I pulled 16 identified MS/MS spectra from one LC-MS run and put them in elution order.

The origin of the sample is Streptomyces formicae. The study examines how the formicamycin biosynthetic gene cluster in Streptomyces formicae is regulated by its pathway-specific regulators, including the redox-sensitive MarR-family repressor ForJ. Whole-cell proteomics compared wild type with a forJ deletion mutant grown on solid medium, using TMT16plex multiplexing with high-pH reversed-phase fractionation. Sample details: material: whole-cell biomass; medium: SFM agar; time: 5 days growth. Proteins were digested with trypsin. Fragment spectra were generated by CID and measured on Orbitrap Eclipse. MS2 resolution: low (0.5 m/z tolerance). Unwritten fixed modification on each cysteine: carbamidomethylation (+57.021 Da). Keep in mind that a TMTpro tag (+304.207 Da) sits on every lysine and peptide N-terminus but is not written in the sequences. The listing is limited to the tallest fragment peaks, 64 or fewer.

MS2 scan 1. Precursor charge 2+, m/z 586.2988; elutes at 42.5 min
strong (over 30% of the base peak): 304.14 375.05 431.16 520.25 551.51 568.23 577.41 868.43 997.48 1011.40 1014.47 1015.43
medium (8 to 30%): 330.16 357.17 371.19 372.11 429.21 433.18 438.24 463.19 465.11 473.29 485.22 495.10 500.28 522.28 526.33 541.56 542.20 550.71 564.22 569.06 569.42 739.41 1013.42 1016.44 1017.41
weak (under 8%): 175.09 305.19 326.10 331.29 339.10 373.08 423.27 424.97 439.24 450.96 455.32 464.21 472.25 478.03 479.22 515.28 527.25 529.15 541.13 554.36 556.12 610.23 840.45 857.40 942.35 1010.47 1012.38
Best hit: GTFEEER (0.95)
Molecular formula: C44[13C]7H79N11[15N]2O18; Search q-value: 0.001; Order not fixed by the main ion series: G1-T2
Assigned peaks:
| m/z | ion |
|---|---|
| 577.41 | precursor-H2O++ |
| 868.43 | b5 |
| 304.14 | y2 |
| 997.48 | b6 |
| 739.41 | b4 |
| 433.18 | y3 |
| 463.19 | b2 |
| 175.09 | y1 |
| 840.45 | a5 |
| 610.23 | b3 |

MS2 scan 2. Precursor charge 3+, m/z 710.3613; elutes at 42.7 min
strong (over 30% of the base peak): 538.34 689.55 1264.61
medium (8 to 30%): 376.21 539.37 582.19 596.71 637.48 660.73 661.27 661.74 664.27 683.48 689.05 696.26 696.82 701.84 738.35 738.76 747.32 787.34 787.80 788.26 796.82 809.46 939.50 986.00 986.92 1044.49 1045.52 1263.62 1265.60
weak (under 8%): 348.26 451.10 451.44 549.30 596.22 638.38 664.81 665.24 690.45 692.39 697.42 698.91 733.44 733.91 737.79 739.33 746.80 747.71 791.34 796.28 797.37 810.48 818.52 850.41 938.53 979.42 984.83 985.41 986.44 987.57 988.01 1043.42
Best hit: EDDVSM(+15.99)GHEATVSK (0.99)
Molecular formula: C76[13C]14H147N19[15N]4O33S; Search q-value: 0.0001; Order not fixed by the main ion series: E1-D2, V4-S5, M6-H8, S13-K14
Assigned peaks:
| m/z | ion |
|---|---|
| 538.34 | y2 |
| 738.35 | y4 |
| 696.26 | b10++ |
| 637.48 | y3 |
| 660.73 | b9++ |
| 809.46 | y5 |
| 664.27 | b3 |
| 747.32 | b11++ |
| 539.37 | y2 M+1 |
| 796.82 | b12++ |
| 787.34 | b12-H2O++ |
| 596.71 | b8++ |
| 737.79 | b11-H2O++ |
| 810.48 | y5 M+1 |
| 979.42 | b6-H2O |
| 549.30 | b2 |
| 938.53 | y6 |
| 733.44 | y11++ |
| 850.41 | b5 |
| 638.38 | y3 M+1 |

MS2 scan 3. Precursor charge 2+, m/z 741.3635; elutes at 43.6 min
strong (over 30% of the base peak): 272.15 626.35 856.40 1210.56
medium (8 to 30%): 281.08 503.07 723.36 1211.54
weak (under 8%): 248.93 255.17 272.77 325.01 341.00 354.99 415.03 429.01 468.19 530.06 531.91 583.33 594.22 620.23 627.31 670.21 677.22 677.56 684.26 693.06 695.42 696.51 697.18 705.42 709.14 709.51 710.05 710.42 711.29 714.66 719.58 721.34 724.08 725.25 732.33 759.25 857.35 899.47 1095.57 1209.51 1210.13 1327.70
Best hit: YDSADPAADPR (0.99)
Molecular formula: C57[13C]7H97N15[15N]2O23; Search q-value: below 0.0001; Order not fixed by the main ion series: Y1-D2, S3-D5, P6-A8, P10-R11
Assigned peaks:
| m/z | ion |
|---|---|
| 1210.56 | b9 |
| 856.40 | b5 |
| 272.15 | y2 |
| 626.35 | y6 |
| 723.36 | b4-H2O or y7-H2O |
| 1211.54 | b9 M+1 |
| 732.33 | precursor-H2O++ |
| 583.33 | b2 |
| 627.31 | y6 M+1 |
| 899.47 | y9 |
| 857.35 | b5 M+1 |
| 1095.57 | b8 |

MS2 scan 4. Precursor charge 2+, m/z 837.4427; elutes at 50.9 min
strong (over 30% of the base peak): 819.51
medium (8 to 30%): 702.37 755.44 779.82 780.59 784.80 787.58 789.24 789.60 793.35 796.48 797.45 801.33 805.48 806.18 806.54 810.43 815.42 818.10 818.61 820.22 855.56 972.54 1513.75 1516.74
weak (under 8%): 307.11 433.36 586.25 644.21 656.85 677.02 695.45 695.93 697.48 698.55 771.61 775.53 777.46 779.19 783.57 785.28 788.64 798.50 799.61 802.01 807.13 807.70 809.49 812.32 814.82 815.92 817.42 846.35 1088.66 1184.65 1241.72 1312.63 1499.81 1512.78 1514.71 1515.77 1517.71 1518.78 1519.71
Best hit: GAGPDEQEQAVLR (0.90)
Molecular formula: C64[13C]7H117N19[15N]2O25; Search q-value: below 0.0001; Order not fixed by the main ion series: P4-D5, E6-E8, Q9-L12
Assigned peaks:
| m/z | ion |
|---|---|
| 972.54 | y8 |
| 702.37 | b5 |
| 1241.72 | y11 |
| 1499.81 | b12 |
| 586.25 | y5 |
| 1184.65 | y10 |
| 1088.66 | b8 |
| 656.85 | y12++ |
| 697.48 | y6-H2O |
| 1312.63 | y12 |
| 433.36 | b2 |

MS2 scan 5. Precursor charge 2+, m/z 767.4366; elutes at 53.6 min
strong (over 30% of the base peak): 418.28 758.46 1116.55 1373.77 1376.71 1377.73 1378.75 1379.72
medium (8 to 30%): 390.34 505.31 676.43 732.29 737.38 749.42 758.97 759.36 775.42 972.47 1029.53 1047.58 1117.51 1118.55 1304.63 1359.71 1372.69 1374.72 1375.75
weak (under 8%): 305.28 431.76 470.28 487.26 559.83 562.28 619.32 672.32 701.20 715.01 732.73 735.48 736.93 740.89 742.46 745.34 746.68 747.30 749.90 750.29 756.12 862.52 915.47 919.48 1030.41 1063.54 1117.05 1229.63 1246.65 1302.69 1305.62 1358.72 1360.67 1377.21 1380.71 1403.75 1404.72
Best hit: ISGGGVSGQAGALR (0.99)
Molecular formula: C58[13C]7H113N19[15N]2O21; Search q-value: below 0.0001; Order not fixed by the main ion series: A10-A12
Assigned peaks:
| m/z | ion |
|---|---|
| 1116.55 | y13 |
| 418.28 | b1 |
| 758.46 | precursor-H2O++ |
| 1029.53 | y12 |
| 1359.71 | b13 |
| 390.34 | a1 |
| 505.31 | b2 |
| 775.42 | b6 |
| 759.36 | y8 |
| 1047.58 | b9 |
| 676.43 | b5 |
| 972.47 | y11 |
| 1246.65 | b12 |
| 862.52 | b7 |
| 1229.63 | b12-NH3 |
| 672.32 | y7 |
| 562.28 | b3 |
| 619.32 | b4 |
| 1360.67 | b13 M+1 |
| 742.46 | y8-NH3 |
| 470.28 | y5-NH3 |
| 915.47 | y10 |
| 919.48 | b8 |
| 1030.41 | y12 M+1 |

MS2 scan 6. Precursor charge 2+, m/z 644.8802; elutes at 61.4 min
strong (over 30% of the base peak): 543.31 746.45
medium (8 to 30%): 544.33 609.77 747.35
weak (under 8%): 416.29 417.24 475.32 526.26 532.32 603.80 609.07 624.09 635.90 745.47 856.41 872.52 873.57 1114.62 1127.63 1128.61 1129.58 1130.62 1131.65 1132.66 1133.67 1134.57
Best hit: GIGVDPGTLR (0.90)
Molecular formula: C50[13C]7H98N14[15N]2O17; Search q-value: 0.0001; Order not fixed by the main ion series: G1-I2, V4-D5, P6-L9
Assigned peaks:
| m/z | ion |
|---|---|
| 543.31 | y5 |
| 746.45 | b5 |
| 747.35 | b5 M+1 |
| 544.33 | y5 M+1 |
| 635.90 | precursor-H2O++ |
| 532.32 | b3 |
| 475.32 | b2 |
| 1114.62 | b9 |

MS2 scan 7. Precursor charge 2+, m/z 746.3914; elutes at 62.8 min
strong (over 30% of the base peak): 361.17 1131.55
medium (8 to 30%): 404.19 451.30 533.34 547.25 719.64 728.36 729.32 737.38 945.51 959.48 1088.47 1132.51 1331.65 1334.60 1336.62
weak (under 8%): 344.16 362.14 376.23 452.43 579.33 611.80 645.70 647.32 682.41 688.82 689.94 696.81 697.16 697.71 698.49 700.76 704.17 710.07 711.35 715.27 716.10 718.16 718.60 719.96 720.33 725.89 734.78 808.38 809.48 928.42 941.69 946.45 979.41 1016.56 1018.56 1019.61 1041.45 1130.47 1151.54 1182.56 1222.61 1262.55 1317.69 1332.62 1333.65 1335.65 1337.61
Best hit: VEPVTDADWR (0.99)
Molecular formula: C60[13C]7H103N15[15N]2O21; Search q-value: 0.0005; Order not fixed by the main ion series: P3-D6
Assigned peaks:
| m/z | ion |
|---|---|
| 1131.55 | b8 |
| 361.17 | y2 |
| 945.51 | b6 |
| 533.34 | b2 |
| 547.25 | y4 |
| 737.38 | precursor-H2O++ |
| 1132.51 | b8 M+1 |
| 959.48 | y8 |
| 1088.47 | y9 |
| 404.19 | b1 |
| 1317.69 | b9 |
| 344.16 | y2-NH3 |
| 711.35 | b4-H2O |
| 362.14 | y2 M+1 |
| 376.23 | a1 |
| 1016.56 | b7 |
| 946.45 | b6 M+1 |

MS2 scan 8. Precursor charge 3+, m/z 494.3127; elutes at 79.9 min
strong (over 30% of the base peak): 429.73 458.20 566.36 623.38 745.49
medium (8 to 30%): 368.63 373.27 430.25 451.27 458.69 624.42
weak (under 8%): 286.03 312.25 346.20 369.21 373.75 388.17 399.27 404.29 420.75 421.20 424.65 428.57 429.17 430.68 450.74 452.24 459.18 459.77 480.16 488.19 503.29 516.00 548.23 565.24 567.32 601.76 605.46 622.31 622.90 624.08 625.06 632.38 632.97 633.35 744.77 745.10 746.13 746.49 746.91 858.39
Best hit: VVELIGDK (0.99)
Molecular formula: C55[13C]14H119N11[15N]4O19; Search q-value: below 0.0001; Order not fixed by the main ion series: V1-E3
Assigned peaks:
| m/z | ion |
|---|---|
| 429.73 | b5++ |
| 623.38 | y3 |
| 458.20 | b6++ |
| 566.36 | y2 |
| 745.49 | b4 |
| 373.27 | b4++ |
| 368.63 | y4++ |
| 451.27 | y1 |
| 567.32 | y2 M+1 |
| 632.38 | b3 |
| 605.46 | y3-H2O |
| 516.00 | b7++ |
| 420.75 | b5-H2O++ |
| 452.24 | y1 M+1 |

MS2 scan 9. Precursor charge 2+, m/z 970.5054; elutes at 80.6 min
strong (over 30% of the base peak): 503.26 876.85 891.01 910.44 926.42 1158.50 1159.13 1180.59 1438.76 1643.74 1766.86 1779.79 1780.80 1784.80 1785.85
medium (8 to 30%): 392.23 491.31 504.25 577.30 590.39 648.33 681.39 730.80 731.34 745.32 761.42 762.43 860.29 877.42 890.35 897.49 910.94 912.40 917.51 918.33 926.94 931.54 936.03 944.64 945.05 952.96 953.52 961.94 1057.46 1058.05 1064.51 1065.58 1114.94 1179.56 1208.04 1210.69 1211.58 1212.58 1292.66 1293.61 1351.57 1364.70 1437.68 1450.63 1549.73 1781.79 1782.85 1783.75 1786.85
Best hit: SGGAALTFAELDAAADR (0.90)
Molecular formula: C77[13C]7H135N21[15N]2O29; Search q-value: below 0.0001; Order not fixed by the main ion series: G2-A4, T7-F8, L11-D12, A13-R17
Assigned peaks:
| m/z | ion |
|---|---|
| 503.26 | y5 |
| 1437.68 | b12 |
| 761.42 | b6 |
| 504.25 | y5 M+1 |
| 648.33 | b5 |
| 590.39 | y11++ |
| 1179.56 | y11 |
| 731.34 | y7 |
| 931.54 | y9 |
| 577.30 | b4 |
| 860.29 | y8 |
| 392.23 | b1 |
| 1292.66 | y12 |

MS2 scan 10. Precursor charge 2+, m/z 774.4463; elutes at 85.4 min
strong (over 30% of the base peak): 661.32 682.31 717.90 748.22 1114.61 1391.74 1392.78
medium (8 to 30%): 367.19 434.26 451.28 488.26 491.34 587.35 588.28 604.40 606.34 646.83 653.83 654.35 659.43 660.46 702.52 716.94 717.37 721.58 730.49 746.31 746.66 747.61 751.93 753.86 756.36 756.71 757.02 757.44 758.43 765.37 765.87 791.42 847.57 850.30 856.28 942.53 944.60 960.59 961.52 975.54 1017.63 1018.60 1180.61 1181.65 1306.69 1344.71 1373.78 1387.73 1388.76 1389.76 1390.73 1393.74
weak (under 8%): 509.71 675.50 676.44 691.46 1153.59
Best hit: EGLSVNAWLVR (0.90)
Molecular formula: C64[13C]7H115N17[15N]2O19; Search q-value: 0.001; Order not fixed by the main ion series: V5-A7, W8-V10
Assigned peaks:
| m/z | ion |
|---|---|
| 1114.61 | y10 |
| 765.37 | precursor-H2O++ |
| 434.26 | b1 |
| 944.60 | y8 |
| 1373.78 | b10 |
| 604.40 | b3 |
| 975.54 | b7 |
| 491.34 | b2 |
| 691.46 | b4 |

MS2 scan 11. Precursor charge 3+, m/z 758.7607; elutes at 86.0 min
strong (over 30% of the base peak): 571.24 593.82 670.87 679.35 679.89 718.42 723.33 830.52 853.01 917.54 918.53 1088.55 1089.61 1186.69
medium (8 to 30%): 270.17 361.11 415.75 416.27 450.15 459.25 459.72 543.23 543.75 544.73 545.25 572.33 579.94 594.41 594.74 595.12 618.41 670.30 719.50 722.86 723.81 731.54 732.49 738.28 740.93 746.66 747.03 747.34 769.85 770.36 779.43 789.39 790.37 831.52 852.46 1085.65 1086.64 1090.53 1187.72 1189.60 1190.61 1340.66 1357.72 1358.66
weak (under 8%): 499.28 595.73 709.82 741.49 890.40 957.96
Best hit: VDVIVSPATPTTAFPIGER (0.99)
Molecular formula: C97[13C]7H169N23[15N]2O31; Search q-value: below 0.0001; Order not fixed by the main ion series: V1-V3, P7-A8, P10-T11, P15-I16, G17-R19
Assigned peaks:
| m/z | ion |
|---|---|
| 917.54 | b6 |
| 1088.55 | y10 |
| 1089.61 | y10 M+1 |
| 918.53 | b6 M+1 |
| 571.24 | y5 |
| 679.35 | y13++ |
| 593.82 | b9++ |
| 830.52 | b5 |
| 718.42 | y6 |
| 723.33 | y14++ |
| 1186.69 | b9 |
| 1187.72 | b9 M+1 |
| 670.30 | y13-H2O++ |
| 544.73 | y10++ |
| 852.46 | b14++ |
| 731.54 | b4 |
| 719.50 | y6 M+1 |
| 1189.60 | y11 |
| 789.39 | y7 |
| 572.33 | y5 M+1 |
| 1357.72 | y13 |
| 618.41 | b3 |
| 779.43 | b13++ |
| 732.49 | b4 M+1 |
| 1190.61 | y11 M+1 |
| 1340.66 | y13-NH3 |
| 361.11 | y3 |
| 1085.65 | b8 |
| 790.37 | y7 M+1 |
| 890.40 | y8 |
| 957.96 | b16++ |

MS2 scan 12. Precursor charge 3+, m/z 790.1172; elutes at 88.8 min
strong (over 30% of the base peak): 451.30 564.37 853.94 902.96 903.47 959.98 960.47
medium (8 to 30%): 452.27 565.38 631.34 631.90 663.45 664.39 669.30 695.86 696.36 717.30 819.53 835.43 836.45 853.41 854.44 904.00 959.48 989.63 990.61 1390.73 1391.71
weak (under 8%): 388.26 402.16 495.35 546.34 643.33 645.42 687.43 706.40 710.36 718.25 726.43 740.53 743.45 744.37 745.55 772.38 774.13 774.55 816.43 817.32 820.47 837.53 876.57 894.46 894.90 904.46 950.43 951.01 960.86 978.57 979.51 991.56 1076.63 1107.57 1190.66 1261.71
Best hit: QTATLGISNAEWEVLK (0.99)
Molecular formula: C94[13C]14H176N22[15N]4O32; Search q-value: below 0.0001; Order not fixed by the main ion series: Q1-T4, W12-E13
Assigned peaks:
| m/z | ion |
|---|---|
| 451.30 | y1 |
| 564.37 | y2 |
| 959.98 | b15++ |
| 853.94 | b13++ |
| 902.96 | b14++ |
| 989.63 | b7 |
| 565.38 | y2 M+1 |
| 663.45 | y3 |
| 452.27 | y1 M+1 |
| 990.61 | b7 M+1 |
| 695.86 | b11++ |
| 631.34 | b10++ |
| 1390.73 | b11 |
| 819.53 | b5 |
| 664.39 | y3 M+1 |
| 978.57 | y5 |
| 774.55 | y4-H2O |
| 546.34 | y2-H2O |
| 706.40 | b4 |
| 979.51 | y5 M+1 |
| 1261.71 | b10 |
| 1107.57 | y6 |
| 645.42 | y3-H2O |
| 820.47 | b5 M+1 |
| 876.57 | b6 |
| 1190.66 | b9 |
| 1076.63 | b8 |

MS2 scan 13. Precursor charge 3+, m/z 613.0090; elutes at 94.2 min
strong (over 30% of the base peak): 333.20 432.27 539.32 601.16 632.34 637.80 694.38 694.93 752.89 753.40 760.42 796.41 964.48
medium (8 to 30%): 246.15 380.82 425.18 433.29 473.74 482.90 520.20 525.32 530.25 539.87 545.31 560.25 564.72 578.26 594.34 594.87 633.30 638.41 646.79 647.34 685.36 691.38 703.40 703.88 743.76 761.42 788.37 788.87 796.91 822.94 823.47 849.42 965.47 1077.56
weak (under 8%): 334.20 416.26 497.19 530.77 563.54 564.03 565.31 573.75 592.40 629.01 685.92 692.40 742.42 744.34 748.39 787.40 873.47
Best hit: SWIGTDIQSLVSAR (0.99)
Molecular formula: C75[13C]7H134N20[15N]2O25; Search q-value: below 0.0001; Order not fixed by the main ion series: S1-W2, A13-R14
Assigned peaks:
| m/z | ion |
|---|---|
| 752.89 | b11++ |
| 694.38 | b10-H2O++ |
| 333.20 | y3 |
| 539.32 | b7++ |
| 432.27 | y4 |
| 760.42 | y7 |
| 632.34 | y6 |
| 796.41 | b12++ |
| 964.48 | b6 |
| 637.80 | b9-H2O++ |
| 646.79 | b9++ |
| 545.31 | y5 |
| 691.38 | b3 |
| 703.40 | b10++ |
| 530.25 | b7-H2O++ |
| 761.42 | y7 M+1 |
| 578.26 | b2 |
| 594.34 | b8-H2O++ |
| 246.15 | y2 |
| 633.30 | y6 M+1 |
| 560.25 | b2-H2O |
| 822.94 | b13-H2O++ |
| 433.29 | y4 M+1 |
| 380.82 | y7++ |
| 1077.56 | b7 |
| 965.47 | b6 M+1 |
| 849.42 | b5 |
| 873.47 | y8 |
| 573.75 | y11++ |
| 742.42 | y7-H2O |
| 748.39 | b4 |
| 692.40 | b3 M+1 |
| 787.40 | b12-H2O++ |

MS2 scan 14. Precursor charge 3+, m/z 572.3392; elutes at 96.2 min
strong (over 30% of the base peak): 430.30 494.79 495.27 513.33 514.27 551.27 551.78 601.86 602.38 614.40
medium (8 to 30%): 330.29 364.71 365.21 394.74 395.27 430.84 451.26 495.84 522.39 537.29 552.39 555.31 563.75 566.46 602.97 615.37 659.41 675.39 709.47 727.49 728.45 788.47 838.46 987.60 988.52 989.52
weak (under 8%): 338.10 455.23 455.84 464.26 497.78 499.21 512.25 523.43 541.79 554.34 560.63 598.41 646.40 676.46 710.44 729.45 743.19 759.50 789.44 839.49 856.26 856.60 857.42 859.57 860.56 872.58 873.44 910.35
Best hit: GAELLAELTPLAGR (0.90)
Molecular formula: C70[13C]7H132N18[15N]2O23; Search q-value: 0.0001; Order not fixed by the main ion series: G1-L4, P10-R14
Assigned peaks:
| m/z | ion |
|---|---|
| 513.33 | y5 |
| 601.86 | b9++ |
| 551.78 | b8++ |
| 614.40 | y6 |
| 494.79 | b7++ |
| 430.30 | b6++ |
| 615.37 | y6 M+1 |
| 364.71 | y7++ |
| 675.39 | b4 |
| 988.52 | b7 |
| 566.46 | precursor-H2O+++ |
| 727.49 | y7 |
| 788.47 | b5 |
| 709.47 | y7-H2O |
| 989.52 | b7 M+1 |
| 838.46 | y8-H2O |
| 789.44 | b5 M+1 |
| 676.46 | b4 M+1 |
| 856.60 | y8 |
| 859.57 | b6 |
| 464.26 | y9++ |

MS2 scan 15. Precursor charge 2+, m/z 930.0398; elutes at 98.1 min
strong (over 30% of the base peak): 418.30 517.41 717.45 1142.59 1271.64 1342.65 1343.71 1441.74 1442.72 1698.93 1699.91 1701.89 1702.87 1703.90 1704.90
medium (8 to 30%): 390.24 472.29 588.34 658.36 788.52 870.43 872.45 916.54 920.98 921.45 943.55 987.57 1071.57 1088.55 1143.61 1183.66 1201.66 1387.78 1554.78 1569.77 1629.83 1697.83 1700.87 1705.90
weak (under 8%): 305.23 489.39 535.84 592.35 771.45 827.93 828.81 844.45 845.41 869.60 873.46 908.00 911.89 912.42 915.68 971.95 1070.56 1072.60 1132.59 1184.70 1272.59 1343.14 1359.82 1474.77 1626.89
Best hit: LVAEAQATLWSLPR (0.99)
Molecular formula: C79[13C]7H140N20[15N]2O23; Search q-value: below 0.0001; Order not fixed by the main ion series: L12-R14
Assigned peaks:
| m/z | ion |
|---|---|
| 1441.74 | y13 |
| 1342.65 | y12 |
| 1142.59 | y10 |
| 418.30 | b1 |
| 517.41 | b2 |
| 1271.64 | y11 |
| 1442.72 | y13 M+1 |
| 717.45 | b4 |
| 1071.57 | y9 |
| 588.34 | b3 |
| 788.52 | b5 |
| 658.36 | y5 |
| 1183.66 | b9-H2O |
| 943.55 | y8 |
| 390.24 | a1 |
| 916.54 | b6 |
| 1387.78 | b10 |
| 872.45 | y7 |
| 987.57 | b7 |
| 1569.77 | b12-H2O |
| 472.29 | y4 |
| 1201.66 | b9 |
| 1143.61 | y10 M+1 |
| 1088.55 | b8 |
| 920.98 | precursor-H2O++ |
| 1474.77 | b11 |
| 771.45 | y6 |
| 1272.59 | y11 M+1 |
| 1070.56 | b8-H2O |
| 873.46 | y7 M+1 |
| 1072.60 | y9 M+1 |
| 489.39 | a2 |
| 1359.82 | a10 |

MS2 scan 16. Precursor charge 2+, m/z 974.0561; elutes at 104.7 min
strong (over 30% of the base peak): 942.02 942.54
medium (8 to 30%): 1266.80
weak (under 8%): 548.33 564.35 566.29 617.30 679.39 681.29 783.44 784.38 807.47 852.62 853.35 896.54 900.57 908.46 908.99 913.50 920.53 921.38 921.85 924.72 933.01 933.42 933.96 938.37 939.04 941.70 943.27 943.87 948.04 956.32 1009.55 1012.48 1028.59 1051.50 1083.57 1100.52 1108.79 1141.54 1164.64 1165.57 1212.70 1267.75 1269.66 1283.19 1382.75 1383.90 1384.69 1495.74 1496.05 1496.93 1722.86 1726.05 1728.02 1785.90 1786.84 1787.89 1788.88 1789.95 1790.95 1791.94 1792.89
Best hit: M(+15.99)NDGTVLLPWLVIR (0.90)
Molecular formula: C83[13C]7H148N20[15N]2O23S; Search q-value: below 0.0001; Order not fixed by the main ion series: M1-D3, G4-V6, P9-R14
Assigned peaks:
| m/z | ion |
|---|---|
| 1266.80 | y11 |
| 1164.64 | b8 |
| 783.44 | y6 |
| 920.53 | b6-H2O |
| 938.37 | b6 |
| 1051.50 | b7 |
| 681.29 | b3 |
| 1267.75 | y11 M+1 |
| 896.54 | y7 |
| 1009.55 | y8 |
| 784.38 | y6 M+1 |
| 1165.57 | b8 M+1 |